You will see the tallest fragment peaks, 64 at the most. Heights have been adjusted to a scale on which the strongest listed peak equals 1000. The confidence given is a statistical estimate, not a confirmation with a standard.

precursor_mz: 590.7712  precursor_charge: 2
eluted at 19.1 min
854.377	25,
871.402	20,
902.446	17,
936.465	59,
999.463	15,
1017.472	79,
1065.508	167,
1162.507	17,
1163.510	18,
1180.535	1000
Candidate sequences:
1. DERRNAEQY (almost certain)
Chemical formula: C47H73N17O19; Precursor mass error: +0.8 ppm; Matched intensity: 91%; Protein: Myosin-9 (MYH9, P35579); Residues: 1853-1861; Species: Homo sapiens
Labelled peaks: {"854.377": "b7-NH3", "871.402": "b7", "936.465": "y7", "999.463": "b8", "1065.508": "y8", "1180.535": "prec"}

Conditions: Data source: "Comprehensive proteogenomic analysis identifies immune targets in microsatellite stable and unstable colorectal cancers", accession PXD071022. The biological material was derived from Homo sapiens. Sample conditions: material: primary tumor tissue (large intestine); clinical group: colorectal adenocarcinoma; extract: HLA class I peptides (W6/32 immunoprecipitation). Data were acquired on peptides that had not been treated with a protease. Data acquired on Orbitrap Ascend.